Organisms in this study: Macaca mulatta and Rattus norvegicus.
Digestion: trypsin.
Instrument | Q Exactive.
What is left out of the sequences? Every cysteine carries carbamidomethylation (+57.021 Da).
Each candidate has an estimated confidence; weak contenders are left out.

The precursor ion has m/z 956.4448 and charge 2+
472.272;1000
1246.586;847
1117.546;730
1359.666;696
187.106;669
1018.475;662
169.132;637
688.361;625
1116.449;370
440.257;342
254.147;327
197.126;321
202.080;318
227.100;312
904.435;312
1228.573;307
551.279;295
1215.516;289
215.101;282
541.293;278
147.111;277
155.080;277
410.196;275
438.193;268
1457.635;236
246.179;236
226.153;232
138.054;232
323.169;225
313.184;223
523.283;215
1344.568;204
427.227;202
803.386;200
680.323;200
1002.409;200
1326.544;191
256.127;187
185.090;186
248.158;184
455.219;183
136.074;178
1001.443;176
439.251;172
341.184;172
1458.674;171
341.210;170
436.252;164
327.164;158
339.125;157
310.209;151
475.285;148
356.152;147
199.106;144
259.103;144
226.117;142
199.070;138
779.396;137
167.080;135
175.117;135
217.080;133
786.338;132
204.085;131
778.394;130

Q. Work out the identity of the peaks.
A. y1 (147.111) | y2 (246.179) | y4 (472.272) | y6 (786.338) | y8 (1002.409) | y9 (1116.449) | y10 (1215.516) | y11 (1344.568) | y12 (1457.635) | b2 (202.080) | b3 (259.103) | b4 (356.152) | b5 (455.219) | y5-H3PO4 (541.293) | y6-H3PO4 (688.361) | y7-H3PO4 (803.386) | y8-H3PO4 (904.435) | y9-H3PO4 (1018.475) | y10-H3PO4 (1117.546) | y11-H3PO4 (1246.586) | y11-H2O (1326.544) | y12-H3PO4 (1359.666) | b4-NH3 (339.125) | b5-NH3 (438.193) | b6-NH3 (551.279) | b7-NH3 (680.323) | b8-H2O (778.394) | b8-NH3 (779.396) | a5 (427.227) | internal-GP (155.080) | internal-PV-CO (169.132) | internal-PV (197.126) | internal-TD-H2O (199.070) | internal-PE-CO (199.106) | internal-TD (217.080) | internal-PE (227.100) | internal-GPV (254.147) | internal-PVL (310.209) | internal-PVLE (439.251)

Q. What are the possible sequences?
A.
1. NSGPVLEVNTDFS[+79.9663]PEVK [0.99]

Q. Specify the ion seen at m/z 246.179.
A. The peak at m/z 246.179 is y2: the last 2 residues (VK), charge 1+.